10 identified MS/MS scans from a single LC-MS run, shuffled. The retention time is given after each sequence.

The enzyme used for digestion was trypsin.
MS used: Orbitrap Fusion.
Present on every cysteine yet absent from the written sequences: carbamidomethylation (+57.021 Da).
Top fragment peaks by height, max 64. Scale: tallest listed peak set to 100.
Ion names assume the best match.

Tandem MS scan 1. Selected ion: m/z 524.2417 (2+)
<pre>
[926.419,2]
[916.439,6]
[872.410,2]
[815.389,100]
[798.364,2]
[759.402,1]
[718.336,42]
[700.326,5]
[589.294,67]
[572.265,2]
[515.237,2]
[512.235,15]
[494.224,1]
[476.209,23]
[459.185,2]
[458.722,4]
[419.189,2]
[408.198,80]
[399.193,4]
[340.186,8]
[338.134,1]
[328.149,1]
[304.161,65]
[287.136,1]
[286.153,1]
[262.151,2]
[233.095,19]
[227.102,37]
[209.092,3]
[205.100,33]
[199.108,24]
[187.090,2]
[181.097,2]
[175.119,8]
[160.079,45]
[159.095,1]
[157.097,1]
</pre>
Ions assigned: 175.119: y1 | 304.161: y2 | 419.189: y3 | 718.336: y6 | 815.389: y7 | 408.198: y7++ | 916.439: y8 | 458.722: y8++ | 233.095: b2 | 286.153: y2-H2O | 287.136: y2-NH3 | 700.326: y6-H2O | 798.364: y7-NH3 | 399.193: y7-H2O++ | 205.100: a2 | 515.237: precursor-H2O++ | 181.097: int(TP-H2O) | 199.108: int(TP) | 512.235: int(PDLAD)
Plausible peptides:
* MTPDLADER | 99%
Retention time: 28.3 min

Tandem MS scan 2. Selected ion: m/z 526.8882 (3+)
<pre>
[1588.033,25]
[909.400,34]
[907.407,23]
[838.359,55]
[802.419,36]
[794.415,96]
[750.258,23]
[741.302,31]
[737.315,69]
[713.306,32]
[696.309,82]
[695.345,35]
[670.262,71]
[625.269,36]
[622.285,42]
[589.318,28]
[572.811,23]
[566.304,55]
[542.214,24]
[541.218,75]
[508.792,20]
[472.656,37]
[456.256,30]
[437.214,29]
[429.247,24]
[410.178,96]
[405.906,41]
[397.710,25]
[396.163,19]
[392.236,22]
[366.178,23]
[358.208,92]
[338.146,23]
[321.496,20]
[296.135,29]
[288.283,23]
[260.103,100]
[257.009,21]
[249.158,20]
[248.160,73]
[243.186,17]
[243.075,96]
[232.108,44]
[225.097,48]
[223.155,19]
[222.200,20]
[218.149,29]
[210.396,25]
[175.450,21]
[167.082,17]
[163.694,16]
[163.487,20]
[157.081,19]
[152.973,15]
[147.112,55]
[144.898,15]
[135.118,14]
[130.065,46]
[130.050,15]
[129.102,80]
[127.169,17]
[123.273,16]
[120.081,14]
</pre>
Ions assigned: 147.112: y1 | 248.160: y2 | 622.285: y5 | 737.315: y6 | 838.359: y7 | 909.400: y8 | 225.097: b2 | 296.135: b3 | 410.178: b4 | 541.218: b5 | 670.262: b6 | 741.302: b7 | 129.102: y1-H2O | 713.306: a7
Plausible peptides:
* SHANMEATDCVDTK | 99%
Retention time: 24.4 min

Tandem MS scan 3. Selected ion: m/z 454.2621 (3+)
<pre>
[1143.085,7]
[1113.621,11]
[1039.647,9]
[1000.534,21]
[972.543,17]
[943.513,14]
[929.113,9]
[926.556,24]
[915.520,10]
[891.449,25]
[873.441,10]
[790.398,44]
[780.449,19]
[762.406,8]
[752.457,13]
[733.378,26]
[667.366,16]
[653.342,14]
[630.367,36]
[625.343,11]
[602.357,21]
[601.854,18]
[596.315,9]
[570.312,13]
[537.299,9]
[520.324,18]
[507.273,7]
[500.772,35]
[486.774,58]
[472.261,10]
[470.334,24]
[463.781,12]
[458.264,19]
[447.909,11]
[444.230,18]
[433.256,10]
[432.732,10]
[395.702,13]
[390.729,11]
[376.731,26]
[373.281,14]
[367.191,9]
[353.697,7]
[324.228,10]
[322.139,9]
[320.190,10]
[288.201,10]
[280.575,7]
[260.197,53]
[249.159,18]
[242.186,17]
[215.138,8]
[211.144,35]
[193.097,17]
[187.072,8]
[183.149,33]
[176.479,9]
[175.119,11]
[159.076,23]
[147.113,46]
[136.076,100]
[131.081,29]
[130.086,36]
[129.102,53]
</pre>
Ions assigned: 147.113: y1 | 260.197: y2 | 373.281: y3 | 470.334: y4 | 926.556: y7 | 463.781: y7++ | 1039.647: y8 | 520.324: y8++ | 601.854: y9++ | 630.367: y10++ | 159.076: b2 | 322.139: b3 | 891.449: b7 | 129.102: y1-H2O | 130.086: y1-NH3 | 242.186: y2-H2O | 873.441: b7-H2O | 131.081: a2 | 324.228: int(PLI) | 433.256: int(IYR) | 570.312: int(IYRH) | 596.315: int(YIYR) | 136.076: immonium Y | 602.357: y9++ isotope
Plausible peptides:
* TGYIYRHPLIK | 99%
Retention time: 27.7 min

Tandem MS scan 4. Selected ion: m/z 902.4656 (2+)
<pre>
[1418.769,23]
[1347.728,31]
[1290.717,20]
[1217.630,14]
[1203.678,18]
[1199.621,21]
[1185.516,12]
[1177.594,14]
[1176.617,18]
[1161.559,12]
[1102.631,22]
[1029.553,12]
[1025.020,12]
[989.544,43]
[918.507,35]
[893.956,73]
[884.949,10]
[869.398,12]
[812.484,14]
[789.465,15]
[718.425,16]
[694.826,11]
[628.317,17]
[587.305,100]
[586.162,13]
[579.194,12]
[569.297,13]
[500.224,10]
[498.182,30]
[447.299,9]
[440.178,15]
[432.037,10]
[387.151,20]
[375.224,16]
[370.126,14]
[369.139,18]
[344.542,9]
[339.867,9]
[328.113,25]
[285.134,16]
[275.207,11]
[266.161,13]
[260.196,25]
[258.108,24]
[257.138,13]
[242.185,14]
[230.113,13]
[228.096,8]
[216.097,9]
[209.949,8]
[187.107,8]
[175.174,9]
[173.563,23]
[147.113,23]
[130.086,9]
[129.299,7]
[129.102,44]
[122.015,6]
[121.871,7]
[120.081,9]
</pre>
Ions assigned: 147.113: y1 | 260.196: y2 | 375.224: y3 | 587.305: y5 | 1029.553: y9 | 1176.617: y10 | 216.097: b2 | 500.224: b4 | 628.317: b5 | 1217.630: b10 | 129.102: y1-H2O | 130.086: y1-NH3 | 242.185: y2-H2O | 569.297: y5-H2O | 1199.621: b10-H2O | 893.956: precursor-NH3++ | 328.113: int(PDD) | 120.081: immonium F
Plausible peptides:
* NTFHKFEITVPDDLK | 99%
Retention time: 34.0 min

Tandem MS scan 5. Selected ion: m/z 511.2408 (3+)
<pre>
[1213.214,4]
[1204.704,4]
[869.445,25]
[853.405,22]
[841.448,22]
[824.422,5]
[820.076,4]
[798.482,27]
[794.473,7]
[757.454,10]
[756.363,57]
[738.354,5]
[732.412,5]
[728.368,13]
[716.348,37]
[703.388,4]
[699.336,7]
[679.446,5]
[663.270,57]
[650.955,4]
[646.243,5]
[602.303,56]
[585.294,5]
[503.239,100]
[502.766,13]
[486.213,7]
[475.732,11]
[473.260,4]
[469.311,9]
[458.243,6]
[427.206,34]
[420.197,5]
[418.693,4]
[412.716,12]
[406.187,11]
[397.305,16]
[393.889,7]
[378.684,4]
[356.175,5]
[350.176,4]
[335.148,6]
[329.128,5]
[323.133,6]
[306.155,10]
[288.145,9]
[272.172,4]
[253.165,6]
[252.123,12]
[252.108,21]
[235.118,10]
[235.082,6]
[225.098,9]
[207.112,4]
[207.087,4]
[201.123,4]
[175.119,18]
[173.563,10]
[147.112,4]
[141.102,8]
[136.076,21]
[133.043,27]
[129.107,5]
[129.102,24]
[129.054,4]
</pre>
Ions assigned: 175.119: y1 | 335.148: y2 | 406.187: y3 | 503.239: y4 | 252.123: y4++ | 663.270: y5 | 585.294: b5 | 699.336: b6 | 350.176: b6++ | 756.363: b7 | 378.684: b7++ | 869.445: b8 | 486.213: y4-NH3 | 646.243: y5-NH3 | 253.165: b2-NH3 | 738.354: b7-H2O | 728.368: a7 | 841.448: a8 | 329.128: int(CPA) | 133.043: immonium C(cam)
Plausible peptides:
* IREGENGLCPACR | 99%
Retention time: 25.6 min

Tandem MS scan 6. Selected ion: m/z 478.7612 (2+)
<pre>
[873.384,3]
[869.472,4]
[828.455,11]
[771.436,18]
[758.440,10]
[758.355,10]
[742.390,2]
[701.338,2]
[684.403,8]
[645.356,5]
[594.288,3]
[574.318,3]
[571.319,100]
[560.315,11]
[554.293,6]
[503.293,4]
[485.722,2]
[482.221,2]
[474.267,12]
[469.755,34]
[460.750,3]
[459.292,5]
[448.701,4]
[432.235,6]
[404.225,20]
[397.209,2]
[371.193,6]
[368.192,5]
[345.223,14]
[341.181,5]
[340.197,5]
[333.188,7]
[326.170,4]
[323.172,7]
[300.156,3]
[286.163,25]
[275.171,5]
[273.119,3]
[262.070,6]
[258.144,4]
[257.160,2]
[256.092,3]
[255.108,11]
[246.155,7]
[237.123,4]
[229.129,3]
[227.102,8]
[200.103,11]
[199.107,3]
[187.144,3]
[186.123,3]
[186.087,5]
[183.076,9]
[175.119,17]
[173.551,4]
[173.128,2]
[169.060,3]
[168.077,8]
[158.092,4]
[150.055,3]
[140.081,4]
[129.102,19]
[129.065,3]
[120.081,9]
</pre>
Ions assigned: 175.119: y1 | 246.155: y2 | 345.223: y3 | 474.267: y4 | 571.319: y5 | 286.163: y5++ | 684.403: y6 | 771.436: y7 | 828.455: y8 | 186.087: b2 | 273.119: b3 | 229.129: y2-NH3 | 554.293: y5-NH3 | 168.077: b2-H2O | 169.060: b2-NH3 | 255.108: b3-H2O | 256.092: b3-NH3 | 368.192: b4-H2O | 594.288: b6-H2O | 158.092: a2 | 469.755: precursor-H2O++ | 199.107: int(PE-CO) | 227.102: int(PE) | 258.144: int(GSL) | 300.156: int(EVA) | 326.170: int(PEV) | 397.209: int(PEVA)
Plausible peptides:
* QGSLPEVAR | 99%
Retention time: 28.2 min

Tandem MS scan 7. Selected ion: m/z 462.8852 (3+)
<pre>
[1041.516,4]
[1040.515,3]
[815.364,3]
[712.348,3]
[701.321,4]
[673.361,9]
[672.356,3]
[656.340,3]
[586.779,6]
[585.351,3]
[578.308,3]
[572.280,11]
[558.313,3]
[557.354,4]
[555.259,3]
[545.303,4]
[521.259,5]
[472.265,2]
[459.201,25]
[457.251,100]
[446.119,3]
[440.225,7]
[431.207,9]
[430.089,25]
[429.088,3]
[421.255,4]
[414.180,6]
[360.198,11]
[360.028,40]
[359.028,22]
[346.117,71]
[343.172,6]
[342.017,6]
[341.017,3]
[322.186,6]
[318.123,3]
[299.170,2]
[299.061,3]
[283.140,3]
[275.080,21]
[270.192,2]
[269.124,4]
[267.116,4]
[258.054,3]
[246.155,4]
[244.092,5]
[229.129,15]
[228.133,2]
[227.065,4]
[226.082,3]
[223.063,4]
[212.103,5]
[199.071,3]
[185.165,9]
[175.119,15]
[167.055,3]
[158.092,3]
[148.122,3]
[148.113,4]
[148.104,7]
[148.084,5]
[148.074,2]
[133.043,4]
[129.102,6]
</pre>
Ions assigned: 175.119: y1 | 246.155: y2 | 360.198: y3 | 457.251: y4 | 229.129: y4++ | 701.321: y6 | 275.080: b2 | 346.117: b3 | 459.201: b4 | 572.280: b5 | 815.364: b7 | 158.092: y1-NH3 | 343.172: y3-NH3 | 440.225: y4-NH3 | 258.054: b2-NH3 | 555.259: b5-NH3 | 133.043: a1 | 318.123: a3 | 431.207: a4 | 212.103: int(PN) | 226.082: int(NE-H2O) | 228.133: int(IN) | 244.092: int(NE) | 283.140: int(PNA) | 299.170: int(NAI)
Plausible peptides:
* CNAIINEDPNAR | 99%
Retention time: 28.7 min

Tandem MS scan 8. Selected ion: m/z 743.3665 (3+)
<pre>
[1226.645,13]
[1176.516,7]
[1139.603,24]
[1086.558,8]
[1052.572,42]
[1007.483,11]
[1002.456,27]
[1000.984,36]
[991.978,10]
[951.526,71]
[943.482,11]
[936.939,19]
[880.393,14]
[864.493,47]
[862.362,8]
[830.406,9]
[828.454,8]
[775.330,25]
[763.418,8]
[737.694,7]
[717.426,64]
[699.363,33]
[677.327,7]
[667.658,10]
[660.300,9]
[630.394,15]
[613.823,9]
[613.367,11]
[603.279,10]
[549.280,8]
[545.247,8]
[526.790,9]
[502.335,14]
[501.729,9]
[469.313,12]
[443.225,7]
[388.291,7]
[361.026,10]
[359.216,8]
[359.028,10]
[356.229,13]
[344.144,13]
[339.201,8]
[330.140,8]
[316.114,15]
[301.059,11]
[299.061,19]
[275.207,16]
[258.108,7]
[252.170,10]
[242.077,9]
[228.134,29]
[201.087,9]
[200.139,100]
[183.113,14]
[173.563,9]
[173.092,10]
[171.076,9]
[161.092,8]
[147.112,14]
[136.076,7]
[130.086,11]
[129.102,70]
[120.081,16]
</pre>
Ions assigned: 147.112: y1 | 275.207: y2 | 388.291: y3 | 502.335: y4 | 630.394: y5 | 717.426: y6 | 359.216: y6++ | 864.493: y7 | 951.526: y8 | 1052.572: y9 | 526.790: y9++ | 1139.603: y10 | 1226.645: y11 | 613.823: y11++ | 880.393: y16++ | 936.939: y17++ | 1000.984: y18++ | 667.658: y18+++ | 228.134: b2 | 356.229: b3 | 469.313: b4 | 699.363: b6 | 830.406: b7 | 1002.456: b9 | 501.729: b9++ | 545.247: b10++ | 1176.516: b11 | 129.102: y1-H2O | 130.086: y1-NH3 | 613.367: y5-NH3 | 991.978: y18-H2O++ | 339.201: b3-NH3 | 200.139: a2 | 737.694: precursor-NH3+++ | 330.140: int(SQN) | 344.144: int(LDD) | 443.225: int(SQNL) | 120.081: immonium F
Plausible peptides:
* NIKLDDMGDSSTSFSQNLKK | 99%
Retention time: 31.4 min

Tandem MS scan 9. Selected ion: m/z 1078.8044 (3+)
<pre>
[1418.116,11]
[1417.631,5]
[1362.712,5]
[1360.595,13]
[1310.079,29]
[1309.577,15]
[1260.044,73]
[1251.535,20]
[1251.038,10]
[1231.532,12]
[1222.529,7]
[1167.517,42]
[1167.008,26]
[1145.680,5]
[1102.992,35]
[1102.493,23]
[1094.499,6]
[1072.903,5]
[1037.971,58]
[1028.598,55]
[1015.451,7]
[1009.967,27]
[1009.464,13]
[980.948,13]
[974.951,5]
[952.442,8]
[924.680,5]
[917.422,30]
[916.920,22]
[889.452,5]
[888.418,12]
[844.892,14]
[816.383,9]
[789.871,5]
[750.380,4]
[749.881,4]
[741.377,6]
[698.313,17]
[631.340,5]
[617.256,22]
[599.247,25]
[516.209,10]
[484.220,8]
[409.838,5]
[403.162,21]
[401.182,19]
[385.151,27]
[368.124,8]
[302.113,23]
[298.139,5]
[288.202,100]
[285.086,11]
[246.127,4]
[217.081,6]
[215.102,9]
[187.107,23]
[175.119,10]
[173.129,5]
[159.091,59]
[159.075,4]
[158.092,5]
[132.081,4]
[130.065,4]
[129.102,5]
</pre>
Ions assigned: 175.119: y1 | 288.202: y2 | 631.340: y5 | 816.383: y16++ | 844.892: y17++ | 888.418: y18++ | 916.920: y19++ | 952.442: y20++ | 980.948: y21++ | 1009.464: y22++ | 1037.971: y23++ | 1102.493: y24++ | 1167.008: y25++ | 1231.532: y26++ | 1260.044: y27++ | 1309.577: y28++ | 1417.631: y30++ | 215.102: b2 | 401.182: b3 | 516.209: b4 | 617.256: b5 | 158.092: y1-NH3 | 1222.529: y26-H2O++ | 1251.038: y27-H2O++ | 1251.535: y27-NH3++ | 599.247: b5-H2O | 698.313: b6-H2O | 187.107: a2 | 217.081: int(DT) | 302.113: int(WD) | 385.151: int(WDT-H2O) | 403.162: int(WDT) | 159.091: immonium W | 917.422: y19++ isotope | 1009.967: y22++ isotope | 1102.992: y24++ isotope | 1167.517: y25++ isotope | 1310.079: y28++ isotope
Plausible peptides:
* DVWDTVGEEEGGGAGSGGGSEEGARGAEVEDLR | 99%
Retention time: 36.4 min

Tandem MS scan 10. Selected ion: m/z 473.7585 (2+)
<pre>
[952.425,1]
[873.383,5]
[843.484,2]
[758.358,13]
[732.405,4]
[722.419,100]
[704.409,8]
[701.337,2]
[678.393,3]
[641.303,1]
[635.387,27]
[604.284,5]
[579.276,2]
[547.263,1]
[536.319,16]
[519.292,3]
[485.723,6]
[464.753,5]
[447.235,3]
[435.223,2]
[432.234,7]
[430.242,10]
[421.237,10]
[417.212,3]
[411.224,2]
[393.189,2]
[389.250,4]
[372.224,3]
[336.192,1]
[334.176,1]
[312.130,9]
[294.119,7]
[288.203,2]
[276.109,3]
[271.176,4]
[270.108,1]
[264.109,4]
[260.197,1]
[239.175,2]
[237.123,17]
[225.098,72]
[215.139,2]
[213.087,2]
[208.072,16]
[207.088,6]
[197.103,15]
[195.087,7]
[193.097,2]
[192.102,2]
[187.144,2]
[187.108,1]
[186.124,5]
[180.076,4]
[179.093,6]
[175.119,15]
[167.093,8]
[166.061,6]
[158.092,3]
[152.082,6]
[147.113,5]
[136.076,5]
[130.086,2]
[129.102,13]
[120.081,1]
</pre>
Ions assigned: 175.119: y1 | 288.203: y2 | 389.250: y3 | 536.319: y4 | 635.387: y5 | 722.419: y6 | 430.242: y7++ | 225.098: b2 | 312.130: b3 | 158.092: y1-NH3 | 271.176: y2-NH3 | 372.224: y3-NH3 | 519.292: y4-NH3 | 704.409: y6-H2O | 421.237: y7-H2O++ | 207.088: b2-H2O | 294.119: b3-H2O | 393.189: b4-H2O | 641.303: b6-H2O | 197.103: a2 | 464.753: precursor-H2O++ | 187.108: int(SV) | 187.144: int(TI-CO) | 215.139: int(TI) | 334.176: int(SVF) | 435.223: int(SVFT) | 120.081: immonium F
Plausible peptides:
* SHSVFTIR | 99%
Further peaks fit a co-eluting peptide: TYGKPDGPGDAWR, charge 3, m/z 473.89; its peaks: 432.234: y3 | 547.263: y4 | 604.284: y5 | 701.337: y6 | 758.358: y7 | 873.383: y8
Retention time: 28.3 min